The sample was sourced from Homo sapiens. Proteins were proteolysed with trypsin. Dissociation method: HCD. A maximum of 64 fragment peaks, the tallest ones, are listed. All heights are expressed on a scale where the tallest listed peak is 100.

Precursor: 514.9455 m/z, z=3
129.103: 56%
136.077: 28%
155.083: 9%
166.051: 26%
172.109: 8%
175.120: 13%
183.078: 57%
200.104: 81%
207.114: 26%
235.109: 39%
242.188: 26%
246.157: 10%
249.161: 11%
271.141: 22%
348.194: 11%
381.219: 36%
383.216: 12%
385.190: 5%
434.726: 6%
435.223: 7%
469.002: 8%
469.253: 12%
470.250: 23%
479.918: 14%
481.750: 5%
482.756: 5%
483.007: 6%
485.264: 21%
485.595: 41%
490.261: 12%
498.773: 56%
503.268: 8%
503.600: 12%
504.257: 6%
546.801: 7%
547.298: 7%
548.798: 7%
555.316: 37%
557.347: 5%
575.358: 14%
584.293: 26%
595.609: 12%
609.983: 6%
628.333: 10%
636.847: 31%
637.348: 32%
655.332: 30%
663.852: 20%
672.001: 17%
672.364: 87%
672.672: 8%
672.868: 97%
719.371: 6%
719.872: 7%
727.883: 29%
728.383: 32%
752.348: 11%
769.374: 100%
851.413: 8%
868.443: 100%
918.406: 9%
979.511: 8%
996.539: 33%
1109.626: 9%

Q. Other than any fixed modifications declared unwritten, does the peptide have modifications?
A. No, none.

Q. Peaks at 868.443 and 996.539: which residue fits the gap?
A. The gap is 128.096, which matches lysine (K), residue mass 128.095.

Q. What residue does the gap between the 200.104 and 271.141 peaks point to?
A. The gap is 71.037, which matches alanine (A), residue mass 71.037.

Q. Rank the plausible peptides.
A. {"AQAYLKVNANSHAR": "high"}

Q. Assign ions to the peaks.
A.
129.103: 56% ?
136.077: 28% Y immonium
155.083: 9% ?
166.051: 26% ?
172.109: 8% a2
175.120: 13% y1
183.078: 57% b2-NH3
200.104: 81% b2
207.114: 26% internal AY-CO
235.109: 39% internal AY
242.188: 26% internal LK
246.157: 10% y2
249.161: 11% ?
271.141: 22% b3
348.194: 11% internal AYL
381.219: 36% ?
383.216: 12% y3
385.190: 5% y7^2
434.726: 6% y8^2
435.223: 7% ?
469.002: 8% ?
469.253: 12% ?
470.250: 23% y4
479.918: 14% ?
481.750: 5% ?
482.756: 5% ?
483.007: 6% ?
485.264: 21% ?
485.595: 41% ?
490.261: 12% y9-NH3^2
498.773: 56% y9^2
503.268: 8% ?
503.600: 12% ?
504.257: 6% ?
546.801: 7% y10-NH3^2
547.298: 7% y10-NH3^2 isotope
548.798: 7% ?
555.316: 37% y10^2
557.347: 5% ?
575.358: 14% ?
584.293: 26% y5
595.609: 12% ?
609.983: 6% ?
628.333: 10% y11-NH3^2
636.847: 31% y11^2
637.348: 32% y11^2 isotope
655.332: 30% y6
663.852: 20% y12-NH3^2
672.001: 17% ?
672.364: 87% y12^2
672.672: 8% ?
672.868: 97% y12^2 isotope
719.371: 6% ?
719.872: 7% ?
727.883: 29% y13-NH3^2
728.383: 32% y13-NH3^2 isotope
752.348: 11% y7-NH3
769.374: 100% y7
851.413: 8% y8-NH3
868.443: 100% y8
918.406: 9% ?
979.511: 8% y9-NH3
996.539: 33% y9
1109.626: 9% y10

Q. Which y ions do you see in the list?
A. y1, y2, y3, y4, y5, y6, y7, y8, y9, y10, y11 and y12.